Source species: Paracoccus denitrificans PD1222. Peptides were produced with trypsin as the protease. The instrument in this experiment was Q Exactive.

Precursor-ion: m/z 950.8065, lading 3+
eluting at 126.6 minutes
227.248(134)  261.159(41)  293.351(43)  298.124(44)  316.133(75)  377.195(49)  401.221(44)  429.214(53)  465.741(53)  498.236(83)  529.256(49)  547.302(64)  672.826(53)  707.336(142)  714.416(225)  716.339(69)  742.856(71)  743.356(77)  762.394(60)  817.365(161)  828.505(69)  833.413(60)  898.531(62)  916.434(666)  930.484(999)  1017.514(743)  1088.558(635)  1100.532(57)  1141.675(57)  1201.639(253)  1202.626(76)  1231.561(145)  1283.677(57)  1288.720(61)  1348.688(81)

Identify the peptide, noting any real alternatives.
AVTTC[Carbamidomethyl]HFVPSMLSAFLASPASQGLAMR
Conf.: near certain

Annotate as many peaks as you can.
261.159  internal FL
298.124  internal PSM-H2O
316.133  internal PSM
377.195  y3
429.214  internal PSML
465.741  y9++
498.236  b9-H2O++
547.302  y5
672.826  b12++
707.336  b13-H2O++
716.339  b13++
742.856  b14-H2O++
743.356  b14-H2O++ M+1
762.394  y7
817.365  b7
916.434  b8
930.484  y9
1017.514  y10
1088.558  y11
1100.532  b10
1201.639  y12
1231.561  b11

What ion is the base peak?
The ion y9 accounts for m/z 930.484: the last 9 residues (PASQGLAMR), charge 1+.

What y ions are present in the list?
y3, y5, y7, y9, y10, y11 and y12.